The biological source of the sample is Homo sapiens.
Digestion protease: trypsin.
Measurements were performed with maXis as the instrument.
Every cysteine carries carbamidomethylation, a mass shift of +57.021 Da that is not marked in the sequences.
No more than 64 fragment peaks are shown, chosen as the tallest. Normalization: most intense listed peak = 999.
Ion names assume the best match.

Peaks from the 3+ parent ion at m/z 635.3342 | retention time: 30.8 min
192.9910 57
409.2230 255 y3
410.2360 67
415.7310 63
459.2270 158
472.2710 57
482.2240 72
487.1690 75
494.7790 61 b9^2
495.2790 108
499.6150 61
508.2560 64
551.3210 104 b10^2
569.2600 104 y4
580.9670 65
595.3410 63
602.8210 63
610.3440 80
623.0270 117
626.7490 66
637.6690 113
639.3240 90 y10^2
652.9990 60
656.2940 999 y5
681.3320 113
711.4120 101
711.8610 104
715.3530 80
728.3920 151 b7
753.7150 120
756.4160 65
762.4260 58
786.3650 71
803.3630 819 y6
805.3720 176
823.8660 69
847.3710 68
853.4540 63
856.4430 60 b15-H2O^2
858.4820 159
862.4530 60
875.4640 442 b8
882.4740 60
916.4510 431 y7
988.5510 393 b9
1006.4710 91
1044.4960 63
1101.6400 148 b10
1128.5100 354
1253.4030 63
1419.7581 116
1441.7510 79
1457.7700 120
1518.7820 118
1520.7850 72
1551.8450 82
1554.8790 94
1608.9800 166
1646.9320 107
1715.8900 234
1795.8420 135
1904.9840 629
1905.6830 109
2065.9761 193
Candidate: AANKELTFLLFSCPHR
Probability: 99%
Modifications: only the fixed ones
Molecular formula: C86H134N24O23S
Precursor mass error: +1.7 ppm
Explained intensity: 42%
Protein: IgG receptor FcRn large subunit p51 (FCGRT, P55899)
Taxon: Homo sapiens
Precursor neutral mass: 1902.981 Da
Order not shown by the fragments: A1-L6, P14-R16